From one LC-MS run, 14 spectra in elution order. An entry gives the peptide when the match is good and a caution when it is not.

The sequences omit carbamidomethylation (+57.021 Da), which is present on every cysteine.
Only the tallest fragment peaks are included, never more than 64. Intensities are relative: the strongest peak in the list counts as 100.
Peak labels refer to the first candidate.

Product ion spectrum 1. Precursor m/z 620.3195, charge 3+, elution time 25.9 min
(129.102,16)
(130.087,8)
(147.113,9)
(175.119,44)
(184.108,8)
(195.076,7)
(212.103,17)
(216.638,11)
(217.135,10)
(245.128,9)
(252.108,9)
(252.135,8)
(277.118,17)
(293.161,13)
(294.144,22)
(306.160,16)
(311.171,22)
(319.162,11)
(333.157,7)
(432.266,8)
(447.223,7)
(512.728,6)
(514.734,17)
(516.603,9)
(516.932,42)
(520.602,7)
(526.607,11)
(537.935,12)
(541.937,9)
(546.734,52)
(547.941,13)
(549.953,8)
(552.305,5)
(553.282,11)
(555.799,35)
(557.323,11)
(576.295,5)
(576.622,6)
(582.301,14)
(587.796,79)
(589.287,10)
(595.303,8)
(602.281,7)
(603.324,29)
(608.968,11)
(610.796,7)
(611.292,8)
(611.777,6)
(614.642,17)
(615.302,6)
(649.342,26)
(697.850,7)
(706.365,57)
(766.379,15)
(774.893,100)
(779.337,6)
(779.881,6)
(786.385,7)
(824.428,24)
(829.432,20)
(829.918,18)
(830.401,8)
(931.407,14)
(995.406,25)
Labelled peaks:
175.12 y1
184.11 a2
195.08 b2-NH3
212.10 b2
216.64 y3^2+
293.16 b3-H2O
294.14 b3-NH3
311.17 b3
432.27 y3
516.93 y13^3+
549.95 y14^3+
552.31 y9^2+
582.30 y15^3+
614.64 precursor-NH3^3+
649.34 y11^2+
697.85 y12-NH3^2+
706.37 y12^2+
766.38 y13-NH3^2+
774.89 y13^2+
824.43 y14^2+
Best hit: NPVHNGHALLMQDTRR 0.90
Share of listed intensity explained: 44% | Backbone bonds with an ion: 8 of 15 | Observed mass: 1857.937 Da

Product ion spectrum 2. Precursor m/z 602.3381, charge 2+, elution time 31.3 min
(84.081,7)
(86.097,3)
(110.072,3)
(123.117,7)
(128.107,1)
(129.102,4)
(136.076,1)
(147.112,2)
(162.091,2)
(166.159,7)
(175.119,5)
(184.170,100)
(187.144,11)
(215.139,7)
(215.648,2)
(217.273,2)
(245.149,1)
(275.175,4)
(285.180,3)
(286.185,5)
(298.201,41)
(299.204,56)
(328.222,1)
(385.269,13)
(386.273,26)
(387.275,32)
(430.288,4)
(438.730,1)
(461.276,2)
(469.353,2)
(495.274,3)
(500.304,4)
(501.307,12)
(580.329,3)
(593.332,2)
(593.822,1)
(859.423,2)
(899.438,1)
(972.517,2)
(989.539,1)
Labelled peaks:
86.10 imm L/I
175.12 y1
187.14 a2
215.14 b2
328.22 b3
430.29 y3
438.73 y7^2+
495.27 y8^2+
593.33 precursor-H2O^2+
593.82 precursor-NH3^2+
859.42 y7-NH3
972.52 y8-NH3
989.54 y8
Best hit: TILTTEDRVR 0.90
Share of listed intensity explained: 11% | Backbone bonds with an ion: 4 of 9 | Observed mass: 1202.662 Da

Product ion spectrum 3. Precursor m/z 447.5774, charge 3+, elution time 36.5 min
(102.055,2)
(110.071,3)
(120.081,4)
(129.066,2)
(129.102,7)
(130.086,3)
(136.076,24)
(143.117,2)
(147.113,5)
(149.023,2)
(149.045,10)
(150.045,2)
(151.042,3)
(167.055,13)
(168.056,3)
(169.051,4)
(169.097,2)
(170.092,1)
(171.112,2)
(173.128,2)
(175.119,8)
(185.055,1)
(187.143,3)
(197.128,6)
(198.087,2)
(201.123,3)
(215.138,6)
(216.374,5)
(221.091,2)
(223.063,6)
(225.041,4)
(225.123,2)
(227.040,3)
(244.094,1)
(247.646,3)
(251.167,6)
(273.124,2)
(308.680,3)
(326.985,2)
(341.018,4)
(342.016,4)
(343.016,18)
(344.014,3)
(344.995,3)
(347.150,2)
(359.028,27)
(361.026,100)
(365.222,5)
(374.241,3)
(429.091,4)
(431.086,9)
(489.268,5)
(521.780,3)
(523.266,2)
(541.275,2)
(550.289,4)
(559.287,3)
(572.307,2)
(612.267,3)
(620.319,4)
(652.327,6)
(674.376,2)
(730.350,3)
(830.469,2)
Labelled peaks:
102.06 imm E
143.12 a2
171.11 b2
175.12 y1
521.78 y9^2+
541.28 y10-H2O^2+
550.29 y10^2+
674.38 y5
830.47 y7
Best hit: LGAGPDGVEEIKR 0.90
Share of listed intensity explained: 7% | Backbone bonds with an ion: 6 of 12 | Observed mass: 1339.710 Da

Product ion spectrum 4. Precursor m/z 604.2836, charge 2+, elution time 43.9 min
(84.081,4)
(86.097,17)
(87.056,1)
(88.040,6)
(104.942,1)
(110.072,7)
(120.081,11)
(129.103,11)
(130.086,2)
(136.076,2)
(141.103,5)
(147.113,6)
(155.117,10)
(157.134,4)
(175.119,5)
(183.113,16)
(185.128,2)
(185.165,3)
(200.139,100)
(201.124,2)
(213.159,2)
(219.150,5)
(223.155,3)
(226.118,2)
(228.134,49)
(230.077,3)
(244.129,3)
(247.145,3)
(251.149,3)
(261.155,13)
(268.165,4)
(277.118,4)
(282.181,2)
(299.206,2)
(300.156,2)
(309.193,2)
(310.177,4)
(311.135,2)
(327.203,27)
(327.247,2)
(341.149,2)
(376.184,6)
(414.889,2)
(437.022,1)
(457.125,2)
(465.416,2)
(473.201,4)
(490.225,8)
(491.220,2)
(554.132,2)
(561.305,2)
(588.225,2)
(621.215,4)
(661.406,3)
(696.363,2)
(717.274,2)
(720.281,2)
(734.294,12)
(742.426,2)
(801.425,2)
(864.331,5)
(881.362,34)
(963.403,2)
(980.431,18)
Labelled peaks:
84.08 imm K-NH3
86.10 imm L/I
87.06 a1
88.04 imm D
120.08 imm F
129.10 y1-H2O
130.09 y1-NH3
147.11 y1
185.17 int(LV-CO)
200.14 a2
213.16 int(LV)
219.15 int(VF-CO)
228.13 b2
230.08 int(DN)
244.13 y2-NH3
247.15 int(VF)
261.16 y2
277.12 int(FE)
299.21 a3
309.19 b3-H2O
310.18 b3-NH3
327.20 b3
376.18 y3
473.20 y4-NH3
490.23 y4
588.23 y5-NH3
717.27 y6-NH3
734.29 y6
864.33 y7-NH3
881.36 y7
963.40 y8-NH3
980.43 y8
Best hit: NLVFEDNDNK 0.99
Share of listed intensity explained: 78% | Backbone bonds with an ion: 7 of 9 | Observed mass: 1206.553 Da

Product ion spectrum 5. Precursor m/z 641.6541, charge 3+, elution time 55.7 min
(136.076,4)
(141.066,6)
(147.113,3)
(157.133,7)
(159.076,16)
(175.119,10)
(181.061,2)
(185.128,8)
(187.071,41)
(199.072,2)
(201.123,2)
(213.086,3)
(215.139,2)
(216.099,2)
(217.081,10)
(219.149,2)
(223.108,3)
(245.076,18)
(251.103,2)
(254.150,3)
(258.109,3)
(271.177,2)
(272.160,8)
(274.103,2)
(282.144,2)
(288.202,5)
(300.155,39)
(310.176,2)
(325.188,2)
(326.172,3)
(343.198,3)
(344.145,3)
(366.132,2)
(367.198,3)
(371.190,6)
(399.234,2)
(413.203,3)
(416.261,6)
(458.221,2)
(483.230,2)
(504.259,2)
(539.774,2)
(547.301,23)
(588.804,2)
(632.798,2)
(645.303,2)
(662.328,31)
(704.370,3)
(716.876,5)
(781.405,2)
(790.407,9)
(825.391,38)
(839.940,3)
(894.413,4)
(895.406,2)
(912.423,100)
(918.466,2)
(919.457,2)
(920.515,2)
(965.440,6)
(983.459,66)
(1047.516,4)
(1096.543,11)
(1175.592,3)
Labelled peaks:
136.08 imm Y
147.11 y1
217.08 a2
245.08 b2
310.18 y2
344.15 b3
367.20 y3
504.26 y4
645.30 b12-NH3^2+
704.37 y6
716.88 y13^2+
781.41 y14-H2O^2+
790.41 y14^2+
839.94 y15^2+
918.47 y8
1047.52 y9
1175.59 y10
Best hit: DEVFGTVKEDVSLHGYK 0.90
Share of listed intensity explained: 14% | Backbone bonds with an ion: 11 of 16 | Observed mass: 1921.940 Da
Another precursor seems to contribute: GELASYDMQLR/2 at m/z 641.81, with y1 175.12, b2 187.07, y2 288.20, b3 300.16, b4 371.19, y3 416.26, b5 458.22, y4 547.30, y5 662.33, y6 825.39, y7 912.42, y8 983.46, y9 1096.54

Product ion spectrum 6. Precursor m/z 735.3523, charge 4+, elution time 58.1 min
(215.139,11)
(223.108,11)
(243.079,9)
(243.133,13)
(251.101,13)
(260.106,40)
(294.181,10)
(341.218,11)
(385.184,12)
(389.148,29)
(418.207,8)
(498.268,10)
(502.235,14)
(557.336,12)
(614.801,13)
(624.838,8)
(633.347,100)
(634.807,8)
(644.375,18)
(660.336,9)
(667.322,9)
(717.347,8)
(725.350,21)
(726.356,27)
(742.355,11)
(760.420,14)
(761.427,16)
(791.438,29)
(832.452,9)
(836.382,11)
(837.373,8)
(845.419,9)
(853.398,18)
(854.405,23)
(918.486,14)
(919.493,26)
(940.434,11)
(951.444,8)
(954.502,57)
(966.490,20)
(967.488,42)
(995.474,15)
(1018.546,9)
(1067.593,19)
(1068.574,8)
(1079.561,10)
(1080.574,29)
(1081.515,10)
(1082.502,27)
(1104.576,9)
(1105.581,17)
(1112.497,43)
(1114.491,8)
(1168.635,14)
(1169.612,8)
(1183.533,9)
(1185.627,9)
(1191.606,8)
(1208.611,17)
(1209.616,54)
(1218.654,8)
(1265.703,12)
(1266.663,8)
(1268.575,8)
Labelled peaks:
742.36 y13^2+
940.43 b9
951.44 y17^2+
1112.50 y9
Best hit: LSLEGDHSTPPSAYGSVKPYTNFDAER 0.60
Observed mass: 2937.380 Da
Another precursor seems to contribute: GFPTIYFSPANKK/2 at m/z 735.39, with y5 557.34, y6 644.38, y7 791.44, y8 954.50, y9 1067.59, y10 1168.64

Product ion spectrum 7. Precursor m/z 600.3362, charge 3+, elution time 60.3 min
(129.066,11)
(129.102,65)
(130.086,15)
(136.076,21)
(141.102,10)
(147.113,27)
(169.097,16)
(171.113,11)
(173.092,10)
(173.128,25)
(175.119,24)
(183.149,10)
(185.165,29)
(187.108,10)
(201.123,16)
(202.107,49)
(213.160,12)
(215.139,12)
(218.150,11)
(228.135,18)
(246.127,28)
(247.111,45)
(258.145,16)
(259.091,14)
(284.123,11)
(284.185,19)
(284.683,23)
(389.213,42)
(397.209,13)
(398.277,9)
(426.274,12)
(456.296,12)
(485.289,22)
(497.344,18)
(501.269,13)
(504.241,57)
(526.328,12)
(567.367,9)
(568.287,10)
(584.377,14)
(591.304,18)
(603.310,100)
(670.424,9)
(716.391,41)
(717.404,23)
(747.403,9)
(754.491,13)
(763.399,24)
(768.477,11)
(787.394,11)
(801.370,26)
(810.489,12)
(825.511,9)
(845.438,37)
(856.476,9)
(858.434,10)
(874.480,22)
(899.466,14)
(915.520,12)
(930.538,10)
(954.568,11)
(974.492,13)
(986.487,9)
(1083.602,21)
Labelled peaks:
129.07 int(GA)
129.10 a2
130.09 y1-NH3
147.11 y1
169.10 int(VS-H2O)
171.11 int(IG)
185.17 int(LV-CO)
187.11 int(VS)
201.12 y2-NH3
213.16 int(LV)
218.15 y2
258.15 int(SIG)
259.09 int(EE)
389.21 y4
398.28 b4
497.34 b5
504.24 y5
584.38 b6
603.31 y6
716.39 y7
754.49 b8
825.51 b9
845.44 y8
954.57 b10
1083.60 b11
Best hit: GVKLVSIGAEEIVDGNAK 0.99
Share of listed intensity explained: 49% | Backbone bonds with an ion: 12 of 17 | Observed mass: 1797.987 Da

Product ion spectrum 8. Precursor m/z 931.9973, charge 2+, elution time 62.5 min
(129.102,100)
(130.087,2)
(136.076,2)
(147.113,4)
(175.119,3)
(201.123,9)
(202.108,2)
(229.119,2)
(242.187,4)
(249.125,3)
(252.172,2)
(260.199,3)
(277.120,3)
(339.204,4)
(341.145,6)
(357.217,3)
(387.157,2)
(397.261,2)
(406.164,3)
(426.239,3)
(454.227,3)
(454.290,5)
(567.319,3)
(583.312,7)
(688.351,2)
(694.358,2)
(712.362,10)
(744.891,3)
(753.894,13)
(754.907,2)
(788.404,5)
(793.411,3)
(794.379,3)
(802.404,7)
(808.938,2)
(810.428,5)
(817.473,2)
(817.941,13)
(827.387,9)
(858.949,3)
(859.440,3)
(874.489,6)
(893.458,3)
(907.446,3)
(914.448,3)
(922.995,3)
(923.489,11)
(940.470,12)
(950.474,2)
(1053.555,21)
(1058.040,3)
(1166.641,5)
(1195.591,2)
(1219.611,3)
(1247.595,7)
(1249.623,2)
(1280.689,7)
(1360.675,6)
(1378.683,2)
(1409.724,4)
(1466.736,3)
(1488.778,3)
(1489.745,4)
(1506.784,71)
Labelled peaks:
129.10 y1-H2O
130.09 y1-NH3
147.11 y1
201.12 a2
229.12 b2
242.19 y2-H2O
260.20 y2
339.20 b3-H2O
341.15 int(PEN)
357.22 b3
397.26 y3
567.32 b10-H2O^2+
583.31 b5
694.36 y6-H2O
712.36 y6
744.89 y13-H2O^2+
753.89 y13^2+
793.41 b7-NH3
802.40 b14^2+
808.94 y14-H2O^2+
810.43 b7
817.94 y14^2+
827.39 y7
858.95 b15^2+
874.49 y15^2+
923.00 precursor-H2O^2+
923.49 precursor-NH3^2+
940.47 y8
1053.56 y9
1166.64 y10
1280.69 b11
1409.72 b12
1466.74 b13
1488.78 y13-H2O
1489.75 y13-NH3
1506.78 y13
Best hit: DLKPENILLDEEGHIK 0.99
Share of listed intensity explained: 81% | Backbone bonds with an ion: 14 of 15 | Observed mass: 1861.980 Da

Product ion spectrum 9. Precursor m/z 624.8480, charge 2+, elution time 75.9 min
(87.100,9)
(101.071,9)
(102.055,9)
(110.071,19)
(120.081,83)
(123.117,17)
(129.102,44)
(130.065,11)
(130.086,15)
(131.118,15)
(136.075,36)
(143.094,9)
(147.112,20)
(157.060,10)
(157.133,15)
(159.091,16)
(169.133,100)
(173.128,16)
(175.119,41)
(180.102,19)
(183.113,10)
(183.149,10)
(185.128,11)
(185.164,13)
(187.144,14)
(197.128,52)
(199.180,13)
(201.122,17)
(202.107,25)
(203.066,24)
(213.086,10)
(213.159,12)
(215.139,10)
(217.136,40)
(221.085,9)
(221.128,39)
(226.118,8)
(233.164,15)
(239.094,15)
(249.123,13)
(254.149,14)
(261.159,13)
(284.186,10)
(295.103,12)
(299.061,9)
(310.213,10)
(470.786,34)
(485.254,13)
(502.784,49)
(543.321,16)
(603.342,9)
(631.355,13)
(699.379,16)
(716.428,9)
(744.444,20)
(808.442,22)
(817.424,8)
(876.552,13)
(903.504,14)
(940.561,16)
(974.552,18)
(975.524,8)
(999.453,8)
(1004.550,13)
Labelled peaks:
175.12 y1
217.14 a2
470.79 y8-CH4SO^2+
502.78 y8^2+
631.36 y5-CH4SO
744.44 y6-CH4SO
808.44 y6
940.56 y8-CH4SO
1004.55 y8
Best hit: LMPVIM(ox)IIM(ox)R 0.90
Share of listed intensity explained: 20% | Backbone bonds with an ion: 3 of 9 | Observed mass: 1247.681 Da

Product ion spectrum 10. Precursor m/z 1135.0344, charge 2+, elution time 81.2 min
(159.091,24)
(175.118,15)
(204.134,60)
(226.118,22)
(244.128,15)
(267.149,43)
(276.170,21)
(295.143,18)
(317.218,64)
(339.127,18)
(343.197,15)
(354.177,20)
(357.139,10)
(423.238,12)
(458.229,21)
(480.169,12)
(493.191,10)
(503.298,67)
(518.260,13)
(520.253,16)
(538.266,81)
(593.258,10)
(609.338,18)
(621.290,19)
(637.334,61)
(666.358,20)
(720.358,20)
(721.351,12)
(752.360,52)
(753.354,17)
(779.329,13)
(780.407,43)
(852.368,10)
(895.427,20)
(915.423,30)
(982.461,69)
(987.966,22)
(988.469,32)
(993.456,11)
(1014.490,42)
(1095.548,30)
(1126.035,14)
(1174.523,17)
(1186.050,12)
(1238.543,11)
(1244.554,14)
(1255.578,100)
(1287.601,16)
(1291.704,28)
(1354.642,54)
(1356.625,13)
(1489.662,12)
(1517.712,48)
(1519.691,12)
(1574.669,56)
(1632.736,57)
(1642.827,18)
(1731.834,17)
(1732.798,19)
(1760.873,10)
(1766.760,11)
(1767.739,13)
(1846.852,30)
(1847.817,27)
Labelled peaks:
159.09 imm W
204.13 y2
244.13 int(KD)
267.15 a2
276.17 int(FK)
295.14 b2
317.22 y3
343.20 int(KDV)
423.24 b3
480.17 int(SDNY)
493.19 int(DVDY)
503.30 y4
520.25 b4-H2O
538.27 b4
609.34 a5
637.33 b5
666.36 y5
752.36 b6
780.41 y6
895.43 y7
915.42 b7
982.46 y8
987.97 y16^2+
988.47 y16^2+ isotope
1014.49 b8
1095.55 y9
1126.04 precursor-H2O^2+
1174.52 b9
1238.54 y10-NH3
1255.58 y10
1287.60 b10
1354.64 y11
1356.63 b11-H2O
1489.66 b12
1517.71 y12
1632.74 y13
1766.76 b14
1846.85 y15
Best hit: FFKDVDYVCISDNYWLGK 0.99
Share of listed intensity explained: 74% | Backbone bonds with an ion: 15 of 17 | Observed mass: 2268.054 Da

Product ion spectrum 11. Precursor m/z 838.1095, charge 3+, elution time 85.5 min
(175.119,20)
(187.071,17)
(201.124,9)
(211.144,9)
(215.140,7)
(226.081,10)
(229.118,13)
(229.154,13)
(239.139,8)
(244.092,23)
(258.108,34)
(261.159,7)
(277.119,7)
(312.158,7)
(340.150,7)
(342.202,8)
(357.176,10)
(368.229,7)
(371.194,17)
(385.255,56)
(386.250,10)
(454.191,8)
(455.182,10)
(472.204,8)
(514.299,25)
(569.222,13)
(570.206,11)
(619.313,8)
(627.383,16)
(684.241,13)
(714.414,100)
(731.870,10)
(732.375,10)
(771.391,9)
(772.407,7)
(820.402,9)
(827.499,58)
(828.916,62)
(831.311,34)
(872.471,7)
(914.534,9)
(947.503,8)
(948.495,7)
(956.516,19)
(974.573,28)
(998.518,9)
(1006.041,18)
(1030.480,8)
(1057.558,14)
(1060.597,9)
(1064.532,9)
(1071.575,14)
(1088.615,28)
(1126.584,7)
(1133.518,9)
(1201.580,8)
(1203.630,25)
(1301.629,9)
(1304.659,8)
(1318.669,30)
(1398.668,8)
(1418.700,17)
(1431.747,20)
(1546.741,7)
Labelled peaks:
187.07 b2
201.12 y2-NH3
258.11 b3
368.23 y4-H2O
371.19 b4
771.39 y8
947.50 y19-H2O^2+
956.52 y19^2+
998.52 y10
1006.04 y20^2+
1071.58 y21^2+
Best hit: DAALMVTNDGATILKNIGVDNPAAK 0.90
Share of listed intensity explained: 15% | Backbone bonds with an ion: 7 of 24 | Observed mass: 2511.307 Da

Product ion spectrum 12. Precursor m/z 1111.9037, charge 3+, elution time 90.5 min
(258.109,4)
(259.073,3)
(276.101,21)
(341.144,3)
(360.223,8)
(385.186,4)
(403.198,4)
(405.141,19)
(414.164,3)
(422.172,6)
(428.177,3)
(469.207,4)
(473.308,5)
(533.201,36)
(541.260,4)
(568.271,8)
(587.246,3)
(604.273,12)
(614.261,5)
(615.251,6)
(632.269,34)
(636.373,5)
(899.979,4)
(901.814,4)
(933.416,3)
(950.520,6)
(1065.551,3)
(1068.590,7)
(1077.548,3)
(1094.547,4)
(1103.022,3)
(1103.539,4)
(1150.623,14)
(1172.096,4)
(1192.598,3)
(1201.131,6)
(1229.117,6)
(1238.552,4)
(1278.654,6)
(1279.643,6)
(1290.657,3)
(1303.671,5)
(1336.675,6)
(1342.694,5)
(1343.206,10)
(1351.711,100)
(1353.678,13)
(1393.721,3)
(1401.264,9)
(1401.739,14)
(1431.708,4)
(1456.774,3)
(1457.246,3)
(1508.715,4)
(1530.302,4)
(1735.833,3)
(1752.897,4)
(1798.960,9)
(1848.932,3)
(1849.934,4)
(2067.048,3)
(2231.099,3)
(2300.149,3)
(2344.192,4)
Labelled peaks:
258.11 int(QE)
259.07 b2-NH3
276.10 b2
341.14 b3-CH4SO
360.22 y3
403.20 int(PGFT)
405.14 b3
473.31 y4
533.20 b4
568.27 b5-CH4SO
604.27 a5
614.26 b5-H2O
615.25 b5-NH3
632.27 b5
636.37 y5
933.42 b8
950.52 y8
1065.55 y9
1077.55 b20^2+
1150.62 y21^2+
1192.60 b22^2+
1201.13 y22^2+
1336.68 y11
1342.69 y25-H2O^2+
1343.21 y25-NH3^2+
1351.71 y25^2+
1401.26 y26^2+
1456.77 y27-NH3^2+
1508.72 y13
1735.83 y15
1848.93 y16
1849.93 y16 isotope
Best hit: M(ox)QEQVPGFTPGLAILQVGDRDDSNLYINVK 0.90
Share of listed intensity explained: 70% | Backbone bonds with an ion: 16 of 29 | Observed mass: 3332.689 Da

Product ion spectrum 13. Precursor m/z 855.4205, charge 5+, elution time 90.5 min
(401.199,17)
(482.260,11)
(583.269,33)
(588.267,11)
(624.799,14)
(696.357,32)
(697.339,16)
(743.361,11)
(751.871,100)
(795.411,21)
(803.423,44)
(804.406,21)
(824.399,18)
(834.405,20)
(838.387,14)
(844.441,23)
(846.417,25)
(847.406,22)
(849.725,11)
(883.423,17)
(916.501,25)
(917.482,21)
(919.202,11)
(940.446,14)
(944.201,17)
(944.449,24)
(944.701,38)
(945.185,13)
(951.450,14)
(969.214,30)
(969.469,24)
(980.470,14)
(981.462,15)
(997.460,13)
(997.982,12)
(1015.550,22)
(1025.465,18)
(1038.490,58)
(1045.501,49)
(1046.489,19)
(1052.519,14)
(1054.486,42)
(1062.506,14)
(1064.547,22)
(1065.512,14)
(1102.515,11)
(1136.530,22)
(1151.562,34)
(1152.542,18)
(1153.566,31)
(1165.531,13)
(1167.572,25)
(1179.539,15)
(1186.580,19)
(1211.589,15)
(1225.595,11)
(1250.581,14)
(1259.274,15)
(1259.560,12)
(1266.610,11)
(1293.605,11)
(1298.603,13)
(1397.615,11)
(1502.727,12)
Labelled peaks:
401.20 b4
482.26 b5-H2O
588.27 int(PEVFD)
697.34 y18^3+
743.36 y13-NH3^2+
751.87 y13^2+
951.45 y8
1045.50 y18^2+
1062.51 y27^3+
1064.55 y9
1102.52 y19^2+
1211.59 y10
1502.73 y13
Best hit: GTELVTSLTSVLHDDKEFPNPEVFDPGHFLDENGNFKK 0.60
Observed mass: 4272.066 Da

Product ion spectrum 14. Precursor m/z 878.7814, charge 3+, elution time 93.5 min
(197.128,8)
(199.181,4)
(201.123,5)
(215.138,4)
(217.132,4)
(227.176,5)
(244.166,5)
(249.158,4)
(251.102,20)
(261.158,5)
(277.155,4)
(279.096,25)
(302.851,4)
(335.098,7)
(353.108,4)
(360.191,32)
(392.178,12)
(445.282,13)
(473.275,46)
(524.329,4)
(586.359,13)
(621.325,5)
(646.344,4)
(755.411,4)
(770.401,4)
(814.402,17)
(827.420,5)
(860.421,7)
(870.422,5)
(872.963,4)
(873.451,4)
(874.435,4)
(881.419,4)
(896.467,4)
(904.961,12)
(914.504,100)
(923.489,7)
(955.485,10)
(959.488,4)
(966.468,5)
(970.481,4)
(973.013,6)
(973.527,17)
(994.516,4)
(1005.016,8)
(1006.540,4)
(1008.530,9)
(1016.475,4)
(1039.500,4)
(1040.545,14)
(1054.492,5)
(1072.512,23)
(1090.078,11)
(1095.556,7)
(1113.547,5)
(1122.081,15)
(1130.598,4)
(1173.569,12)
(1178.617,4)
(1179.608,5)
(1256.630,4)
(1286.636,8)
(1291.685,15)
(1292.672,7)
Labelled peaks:
251.10 a2
279.10 b2
392.18 b3
524.33 y4
621.33 y10^2+
872.96 y15-CH4SO^2+
896.47 y15-NH3^2+
904.96 y15^2+
923.49 y16-CH4SO^2+
955.49 y16^2+
1005.02 y17^2+
1039.50 y8-H2O
1040.55 y18^2+
1090.08 y19-CH4SO^2+
1113.55 y19-NH3^2+
1122.08 y19^2+
1178.62 y20^2+
1292.67 y11-CH4SO
Best hit: DYIYAVTPLLEDALM(ox)DRDLVHR 0.90
Share of listed intensity explained: 27% | Backbone bonds with an ion: 8 of 21 | Observed mass: 2633.322 Da

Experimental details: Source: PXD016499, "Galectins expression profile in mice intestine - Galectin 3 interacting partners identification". The sample material stems from Mus musculus. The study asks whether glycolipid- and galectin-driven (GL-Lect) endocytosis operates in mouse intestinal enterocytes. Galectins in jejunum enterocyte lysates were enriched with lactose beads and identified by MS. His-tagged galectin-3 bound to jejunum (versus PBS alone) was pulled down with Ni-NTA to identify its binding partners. Conditions of this sample: strain: C57BL/6; material: jejunum enterocytes. The protein sample was treated with trypsin for digestion. Fragmentation | HCD.